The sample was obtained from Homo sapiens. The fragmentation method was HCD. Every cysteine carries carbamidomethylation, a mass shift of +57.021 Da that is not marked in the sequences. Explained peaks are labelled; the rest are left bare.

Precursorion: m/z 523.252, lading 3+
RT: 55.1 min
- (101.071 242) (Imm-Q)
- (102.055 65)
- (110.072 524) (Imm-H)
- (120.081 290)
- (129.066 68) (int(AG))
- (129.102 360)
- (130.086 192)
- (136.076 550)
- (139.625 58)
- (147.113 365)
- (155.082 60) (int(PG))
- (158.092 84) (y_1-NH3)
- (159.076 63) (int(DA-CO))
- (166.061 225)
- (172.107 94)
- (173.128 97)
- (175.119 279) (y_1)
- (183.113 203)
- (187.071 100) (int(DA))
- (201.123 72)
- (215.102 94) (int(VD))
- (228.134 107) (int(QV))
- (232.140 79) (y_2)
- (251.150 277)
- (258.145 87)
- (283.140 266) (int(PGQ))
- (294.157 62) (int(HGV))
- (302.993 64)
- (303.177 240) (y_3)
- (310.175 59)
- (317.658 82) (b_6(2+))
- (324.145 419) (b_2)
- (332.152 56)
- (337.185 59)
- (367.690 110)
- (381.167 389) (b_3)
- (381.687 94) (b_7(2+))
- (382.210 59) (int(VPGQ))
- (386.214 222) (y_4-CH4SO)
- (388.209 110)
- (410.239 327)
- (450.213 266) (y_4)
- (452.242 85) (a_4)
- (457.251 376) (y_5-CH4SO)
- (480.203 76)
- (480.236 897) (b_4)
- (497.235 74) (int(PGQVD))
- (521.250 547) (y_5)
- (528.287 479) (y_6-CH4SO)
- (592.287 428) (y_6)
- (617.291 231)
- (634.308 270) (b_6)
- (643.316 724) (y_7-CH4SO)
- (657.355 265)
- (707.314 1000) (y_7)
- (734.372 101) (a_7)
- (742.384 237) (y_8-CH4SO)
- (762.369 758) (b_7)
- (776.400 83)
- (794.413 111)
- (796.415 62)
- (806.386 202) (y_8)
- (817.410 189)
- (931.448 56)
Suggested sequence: WHGVPGQVDAAM(ox)AGR
P(correct): 99%
Monoisotopic mass: 1566.7361 Da | Bond coverage: 12 of 14 | Protein's organism: Homo sapiens | Neutral mass: 1566.734 Da | Order not shown by the fragments: W1-H2, P5-G6